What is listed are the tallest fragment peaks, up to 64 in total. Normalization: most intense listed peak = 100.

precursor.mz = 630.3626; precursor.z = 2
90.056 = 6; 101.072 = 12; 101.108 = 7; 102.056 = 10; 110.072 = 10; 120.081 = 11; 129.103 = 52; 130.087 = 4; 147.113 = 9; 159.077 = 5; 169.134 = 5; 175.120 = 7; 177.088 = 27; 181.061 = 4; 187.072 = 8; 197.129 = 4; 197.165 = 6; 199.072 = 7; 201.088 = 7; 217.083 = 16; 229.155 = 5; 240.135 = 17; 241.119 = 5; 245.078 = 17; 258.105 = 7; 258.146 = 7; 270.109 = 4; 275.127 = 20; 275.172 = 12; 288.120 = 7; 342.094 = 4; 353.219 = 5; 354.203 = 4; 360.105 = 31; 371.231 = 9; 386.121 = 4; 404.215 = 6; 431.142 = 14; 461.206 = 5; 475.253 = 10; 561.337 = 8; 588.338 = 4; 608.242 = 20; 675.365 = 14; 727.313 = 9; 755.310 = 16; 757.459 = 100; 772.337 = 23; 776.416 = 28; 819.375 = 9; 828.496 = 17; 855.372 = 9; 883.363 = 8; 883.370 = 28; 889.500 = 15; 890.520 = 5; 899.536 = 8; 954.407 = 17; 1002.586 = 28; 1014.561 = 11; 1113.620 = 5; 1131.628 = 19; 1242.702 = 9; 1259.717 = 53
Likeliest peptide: KELLTSIAEGAK
Confidence: 0.99
Mods: none
Chemical formula: C55H98N14O19
Intensity explained: 37%
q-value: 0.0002
Source protein: ATP synthase subunit alpha (atpA, A0ABY3Z0A8)
Location: 481-492
Observed mass: 1258.711 Da
Identified fragments:
| m/z | ion |
|---|---|
| 147.113 | y1+ |
| 275.172 | y3+ |
| 404.215 | y4+ |
| 475.253 | y5+ |
| 588.338 | y6+ |
| 675.365 | y7+ |
| 776.416 | y8+ |
| 889.500 | y9+ |
| 1002.586 | y10+ |
| 1131.628 | y11+ |
| 258.146 | b2+ |
| 371.231 | b3+ |
| 1113.620 | b11+ |
| 129.103 | y1-H2O+ |
| 130.087 | y1-NH3+ |
| 240.135 | b2-H2O+ |
| 241.119 | b2-NH3+ |
| 353.219 | b3-H2O+ |
| 354.203 | b3-NH3+ |
| 101.108 | a1+ |
| 1259.717 | precursor+ |
| 102.056 | imm(E) |

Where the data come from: The sample originates from Streptomyces rimosus subsp. rimosus. Sample details: material: cells. Digestion protease: trypsin. Run on Q Exactive HF. Fragment m/z values are singly charged equivalents where a charge could be assigned, and as recorded otherwise.